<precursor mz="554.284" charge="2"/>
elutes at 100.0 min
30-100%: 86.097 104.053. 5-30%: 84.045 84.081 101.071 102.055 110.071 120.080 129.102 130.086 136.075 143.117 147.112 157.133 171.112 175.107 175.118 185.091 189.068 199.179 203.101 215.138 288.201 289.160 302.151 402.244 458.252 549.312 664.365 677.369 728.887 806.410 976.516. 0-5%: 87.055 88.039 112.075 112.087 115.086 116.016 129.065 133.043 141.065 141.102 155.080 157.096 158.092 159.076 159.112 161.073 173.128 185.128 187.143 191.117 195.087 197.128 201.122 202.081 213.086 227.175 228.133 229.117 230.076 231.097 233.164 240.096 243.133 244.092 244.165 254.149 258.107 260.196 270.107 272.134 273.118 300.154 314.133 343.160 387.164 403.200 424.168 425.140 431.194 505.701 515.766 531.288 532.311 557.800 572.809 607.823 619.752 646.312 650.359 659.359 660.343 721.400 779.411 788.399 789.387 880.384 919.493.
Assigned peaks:
175.118	y1 +R
289.160	y2 +N
402.244	y3 +I
549.312	y4 +F
677.369	y5 +Q
806.410	y6 +E
919.493	y7 +L
976.516	y8 +G
189.068	b2 +MG
302.151	b3 +L
431.194	b4 +E
158.092	y1-NH3
272.134	y2-NH3
660.343	y5-NH3
788.399	y6-H2O
789.387	y6-NH3
161.073	a2
403.200	a4
143.117	int(GL-CO)
171.112	int(GL)
215.138	int(LE-CO)
228.133	int(IN)
240.096	int(EQ-H2O)
243.133	int(LE)
258.107	int(EQ)
300.154	int(GLE)
84.045	Imm-E-H2O
86.097	Imm-L/I
87.055	Imm-N
101.071	Imm-Q
102.055	Imm-E
104.053	Imm-M
112.087	Imm-R-NH3
120.080	Imm-F
Suggested sequence: MGLEQFINR [0.99]
Elemental formula: C48H78N14O14S
Monoisotopic mass: 1106.5543 Da
Share of listed intensity explained: 60%
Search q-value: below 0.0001
Protein: Sorting nexin 12 (SNX12, A0A671VAL4)
Protein positions: 119-127
Organism: Sparus aurata
Residues whose order the peaks leave open: none

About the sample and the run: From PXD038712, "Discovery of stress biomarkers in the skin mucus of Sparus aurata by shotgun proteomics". In terms of species, the sample is from Sparus aurata. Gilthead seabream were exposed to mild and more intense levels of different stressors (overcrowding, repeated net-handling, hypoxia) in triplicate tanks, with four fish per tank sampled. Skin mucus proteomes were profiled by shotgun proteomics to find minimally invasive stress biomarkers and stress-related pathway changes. Recorded for this sample: material: skin mucus; treatment: hypoxia. Proteins were subjected to digestion with trypsin. Mass spectrometer: Q Exactive.